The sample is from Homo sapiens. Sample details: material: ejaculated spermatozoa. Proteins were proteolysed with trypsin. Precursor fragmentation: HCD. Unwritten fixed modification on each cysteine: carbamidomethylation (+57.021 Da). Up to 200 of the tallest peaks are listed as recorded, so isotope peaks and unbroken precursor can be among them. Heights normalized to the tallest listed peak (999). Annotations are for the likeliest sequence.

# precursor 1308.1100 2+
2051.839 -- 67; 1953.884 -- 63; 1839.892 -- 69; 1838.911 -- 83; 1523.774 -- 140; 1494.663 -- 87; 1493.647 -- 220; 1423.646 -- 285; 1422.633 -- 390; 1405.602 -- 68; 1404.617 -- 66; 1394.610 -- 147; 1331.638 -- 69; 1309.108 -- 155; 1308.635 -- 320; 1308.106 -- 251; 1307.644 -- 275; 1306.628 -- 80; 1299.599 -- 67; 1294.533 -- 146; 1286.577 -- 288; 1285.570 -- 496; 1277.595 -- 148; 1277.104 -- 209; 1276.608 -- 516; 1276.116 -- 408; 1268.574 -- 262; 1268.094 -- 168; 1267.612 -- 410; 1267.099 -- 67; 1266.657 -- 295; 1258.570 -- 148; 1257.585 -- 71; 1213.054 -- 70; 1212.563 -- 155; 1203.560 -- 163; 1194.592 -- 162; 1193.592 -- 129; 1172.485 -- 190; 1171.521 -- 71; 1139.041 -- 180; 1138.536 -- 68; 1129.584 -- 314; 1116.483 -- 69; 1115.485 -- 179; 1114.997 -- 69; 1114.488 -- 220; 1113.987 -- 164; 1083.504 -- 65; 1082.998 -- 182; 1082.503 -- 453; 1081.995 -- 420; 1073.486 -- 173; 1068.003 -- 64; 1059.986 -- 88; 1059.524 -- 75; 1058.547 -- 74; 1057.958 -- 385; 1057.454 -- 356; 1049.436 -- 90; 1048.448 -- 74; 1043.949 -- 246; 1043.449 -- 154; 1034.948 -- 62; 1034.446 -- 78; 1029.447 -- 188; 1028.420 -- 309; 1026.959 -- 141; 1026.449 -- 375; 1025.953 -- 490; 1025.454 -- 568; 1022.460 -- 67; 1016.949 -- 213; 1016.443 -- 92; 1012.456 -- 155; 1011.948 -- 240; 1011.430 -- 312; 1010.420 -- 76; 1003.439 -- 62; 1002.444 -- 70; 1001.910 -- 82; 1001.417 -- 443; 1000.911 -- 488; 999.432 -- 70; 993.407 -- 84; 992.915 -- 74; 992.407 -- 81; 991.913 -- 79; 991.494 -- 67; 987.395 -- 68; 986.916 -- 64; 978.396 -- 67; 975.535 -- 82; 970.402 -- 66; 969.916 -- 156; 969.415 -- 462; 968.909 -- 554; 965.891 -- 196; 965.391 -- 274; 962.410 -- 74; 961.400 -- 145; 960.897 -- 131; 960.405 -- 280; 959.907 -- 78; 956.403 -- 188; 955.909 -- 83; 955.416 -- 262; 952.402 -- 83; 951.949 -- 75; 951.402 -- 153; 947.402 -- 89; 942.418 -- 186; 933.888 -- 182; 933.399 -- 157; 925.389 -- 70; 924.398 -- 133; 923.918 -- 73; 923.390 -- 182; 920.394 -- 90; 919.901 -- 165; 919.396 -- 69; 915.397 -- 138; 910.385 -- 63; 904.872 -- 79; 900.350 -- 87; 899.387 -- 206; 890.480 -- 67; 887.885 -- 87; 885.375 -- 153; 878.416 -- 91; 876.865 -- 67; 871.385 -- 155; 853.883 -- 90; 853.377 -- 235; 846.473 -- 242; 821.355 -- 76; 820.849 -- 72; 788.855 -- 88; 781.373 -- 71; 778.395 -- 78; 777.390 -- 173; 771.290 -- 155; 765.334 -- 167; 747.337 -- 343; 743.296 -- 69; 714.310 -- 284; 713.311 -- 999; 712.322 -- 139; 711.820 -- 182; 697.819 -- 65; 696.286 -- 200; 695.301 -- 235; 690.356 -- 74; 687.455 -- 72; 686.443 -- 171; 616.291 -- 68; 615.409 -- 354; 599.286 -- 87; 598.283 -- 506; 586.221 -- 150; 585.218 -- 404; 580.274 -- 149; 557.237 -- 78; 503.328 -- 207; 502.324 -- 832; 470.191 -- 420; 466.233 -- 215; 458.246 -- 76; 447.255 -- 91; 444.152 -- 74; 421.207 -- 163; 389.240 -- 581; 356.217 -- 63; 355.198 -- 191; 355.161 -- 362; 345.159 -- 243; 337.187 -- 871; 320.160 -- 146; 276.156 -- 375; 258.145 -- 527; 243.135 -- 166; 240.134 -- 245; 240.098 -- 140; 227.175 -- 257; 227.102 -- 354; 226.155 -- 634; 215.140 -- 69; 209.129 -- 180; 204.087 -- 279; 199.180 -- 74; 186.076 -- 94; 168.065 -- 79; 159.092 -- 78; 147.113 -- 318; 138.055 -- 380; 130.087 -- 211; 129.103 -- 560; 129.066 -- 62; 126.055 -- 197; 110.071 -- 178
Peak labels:
m/z 147.11: y1 +K
m/z 276.16: y2 +E
m/z 389.24: y3 +L
m/z 502.32: y4 +L
m/z 615.41: y5 +L
m/z 686.44: y6 +A
m/z 846.47: y7 +C
m/z 1193.59: y10 +AM[+15.9949]E
m/z 226.16: b2 +KP
m/z 355.20: b3 +E
m/z 598.28: b5 +QD
m/z 713.31: b6 +D
m/z 899.39: b7 +W
m/z 1172.49: b10 +ESG
m/z 1285.57: b11 +L
m/z 1422.63: b12 +H
m/z 711.82: b12^2
m/z 747.34: b13^2 +A
m/z 820.85: b14^2 +M[+15.9949]
m/z 885.38: b15^2 +E
m/z 965.39: b16^2 +C
m/z 1000.91: b17^2 +A
m/z 1057.45: b18^2 +L
m/z 1113.99: b19^2 +L
m/z 129.10: y1-H2O
m/z 130.09: y1-NH3
m/z 258.15: y2-H2O
m/z 1266.66: y11-CH4SO
m/z 1838.91: y16-CH4SO
m/z 209.13: b2-NH3
m/z 337.19: b3-H2O
m/z 466.23: b4-NH3
m/z 580.27: b5-H2O
m/z 695.30: b6-H2O
m/z 696.29: b6-NH3
m/z 1010.42: b8-H2O
m/z 1404.62: b12-H2O
m/z 1405.60: b12-NH3
m/z 876.87: b15-NH3^2
m/z 991.91: b17-H2O^2
m/z 1048.45: b18-H2O^2
m/z 1276.12: precursor-CH4SO^2
m/z 1299.60: precursor-NH3^2
m/z 1308.11: precursor^2
m/z 199.18: internal-LL-CO
m/z 215.14: internal-LE-CO
m/z 227.10: internal-PE
m/z 227.18: internal-LL
m/z 243.14: internal-LE
m/z 345.16: internal-CAL
m/z 355.16: internal-PEQ
m/z 356.22: internal-LLE
m/z 458.25: internal-CALL
m/z 470.19: internal-PEQD
m/z 585.22: internal-PEQDD
m/z 771.29: internal-PEQDDW
m/z 110.07: immonium H
m/z 159.09: immonium W
m/z 503.33: y4+i
m/z 586.22: internal-PEQDD+i
m/z 599.29: b5+i
m/z 712.32: b12^2+i
m/z 714.31: b6+i
m/z 821.36: b14^2+i
m/z 965.89: b16^2+i
m/z 992.41: b17-H2O^2+i
m/z 992.92: b17-H2O^2+2i
m/z 1001.42: b17^2+i
m/z 1001.91: b17^2+2i
m/z 1057.96: b18^2+i
m/z 1114.49: b19^2+i
m/z 1115.00: b19^2+2i
m/z 1194.59: y10+i
m/z 1276.61: precursor-CH4SO^2+i
m/z 1277.10: precursor-CH4SO^2+2i
m/z 1277.60: precursor-CH4SO^2+3i
m/z 1286.58: b11+i
m/z 1423.65: b12+i
Proposed sequence: KPEQDDWESGLHAM[+15.9949]ECALLLEK
Chance of being right: 0.95
Modified residues: oxidation on M14
Chemical formula: C112H175N29O39S2
Calculated monoisotopic mass: 2614.2043 Da
Matched intensity: 52%
Backbone bonds with an ion: 17 of 21
Measured neutral mass: 2614.205 Da
Stretches of unproven order: K1-P2, Q4-D5, E8-G10